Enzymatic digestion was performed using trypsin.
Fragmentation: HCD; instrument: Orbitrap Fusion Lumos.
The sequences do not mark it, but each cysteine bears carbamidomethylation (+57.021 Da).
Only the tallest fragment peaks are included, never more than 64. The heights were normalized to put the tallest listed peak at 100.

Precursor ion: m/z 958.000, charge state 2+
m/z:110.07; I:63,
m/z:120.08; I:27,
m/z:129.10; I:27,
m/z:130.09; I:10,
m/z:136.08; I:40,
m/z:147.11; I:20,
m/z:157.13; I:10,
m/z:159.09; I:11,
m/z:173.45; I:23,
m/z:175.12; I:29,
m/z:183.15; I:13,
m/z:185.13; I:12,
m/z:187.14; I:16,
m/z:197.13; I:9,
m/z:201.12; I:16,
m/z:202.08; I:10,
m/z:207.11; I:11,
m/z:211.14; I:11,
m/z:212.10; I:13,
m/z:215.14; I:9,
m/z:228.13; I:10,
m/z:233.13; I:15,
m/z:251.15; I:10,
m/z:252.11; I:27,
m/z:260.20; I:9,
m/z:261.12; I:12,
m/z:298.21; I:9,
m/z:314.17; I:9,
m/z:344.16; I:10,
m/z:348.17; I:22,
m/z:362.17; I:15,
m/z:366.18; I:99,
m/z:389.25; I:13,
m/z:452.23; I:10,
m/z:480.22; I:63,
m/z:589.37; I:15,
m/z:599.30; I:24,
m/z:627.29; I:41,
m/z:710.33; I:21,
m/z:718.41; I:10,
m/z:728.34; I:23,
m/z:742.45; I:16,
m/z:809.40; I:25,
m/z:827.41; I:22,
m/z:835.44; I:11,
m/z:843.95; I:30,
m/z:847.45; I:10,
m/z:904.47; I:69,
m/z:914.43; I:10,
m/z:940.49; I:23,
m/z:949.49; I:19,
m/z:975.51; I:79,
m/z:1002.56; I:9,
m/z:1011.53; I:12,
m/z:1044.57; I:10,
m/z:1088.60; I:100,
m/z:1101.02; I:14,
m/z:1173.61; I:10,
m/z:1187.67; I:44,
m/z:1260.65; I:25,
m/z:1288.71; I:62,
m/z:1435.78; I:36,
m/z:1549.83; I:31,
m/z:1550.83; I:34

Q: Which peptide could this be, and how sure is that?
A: DLHNFTVLAGEESIITR
P(correct): 99%
Next best: none

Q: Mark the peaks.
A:
175.12 y1
389.25 y3
589.37 y5
718.41 y6
847.45 y7
904.47 y8
975.51 y9
1088.60 y10
1187.67 y11
1288.71 y12
1435.78 y13
1549.83 y14
843.95 y15²⁺
366.18 b3
480.22 b4
627.29 b5
728.34 b6
827.41 b7
940.49 b8
1011.53 b9
599.30 b11²⁺
835.44 y15-NH3²⁺
348.17 b3-H2O
710.33 b6-H2O
809.40 b7-H2O
201.12 a2
452.23 a4
949.49 precursor-NH3²⁺
157.13 LA-CO internal
185.13 LA internal
187.14 IT-CO internal
197.13 IT-H2O internal
215.14 IT internal
251.15 LH internal
252.11 HN internal
110.07 Imm-H
120.08 Imm-F
1550.83 y14 13C

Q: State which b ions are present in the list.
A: b3, b4, b5, b6, b7, b8, b9 and b11.

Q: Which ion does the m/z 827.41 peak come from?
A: The peak at m/z 827.41 is b7: the first 7 residues (DLHNFTV), charge 1+.

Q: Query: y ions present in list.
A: y1, y3, y5, y6, y7, y8, y9, y10, y11, y12, y13, y14 and y15.

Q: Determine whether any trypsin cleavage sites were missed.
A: No missed cleavages.